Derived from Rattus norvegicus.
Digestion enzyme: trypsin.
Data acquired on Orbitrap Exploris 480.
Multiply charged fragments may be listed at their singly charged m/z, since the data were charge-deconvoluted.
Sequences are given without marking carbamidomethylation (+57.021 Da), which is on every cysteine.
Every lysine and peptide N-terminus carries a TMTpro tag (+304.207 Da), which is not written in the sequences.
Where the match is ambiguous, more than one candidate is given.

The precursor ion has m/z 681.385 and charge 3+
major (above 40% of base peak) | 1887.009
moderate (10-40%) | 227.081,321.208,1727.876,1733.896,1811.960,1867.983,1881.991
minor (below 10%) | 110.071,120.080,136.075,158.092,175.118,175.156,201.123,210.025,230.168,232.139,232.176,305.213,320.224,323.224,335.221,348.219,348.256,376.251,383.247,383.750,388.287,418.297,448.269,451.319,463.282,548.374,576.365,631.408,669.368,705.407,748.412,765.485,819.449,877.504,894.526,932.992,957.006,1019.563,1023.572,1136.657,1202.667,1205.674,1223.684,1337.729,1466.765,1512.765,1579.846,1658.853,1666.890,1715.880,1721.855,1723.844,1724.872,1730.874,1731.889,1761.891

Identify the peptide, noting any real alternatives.
ASLENSLEETKGR (confidence 99%)

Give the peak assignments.
* 158.092 = y1-NH3
* 175.118 = y1
* 232.139 = y2
* 305.213 = tag ion
* 348.256 = a1
* 376.251 = b1
* 383.247 = y4++
* 463.282 = b2
* 548.374 = a3
* 576.365 = b3
* 669.368 = y9++
* 705.407 = b4
* 765.485 = y4
* 819.449 = b5
* 877.504 = y5-NH3
* 894.526 = y5
* 1019.563 = b7
* 1023.572 = y6
* 1136.657 = y7
* 1205.674 = y8-H2O
* 1223.684 = y8
* 1337.729 = y9
* 1466.765 = y10
* 1579.846 = y11
* 1666.890 = y12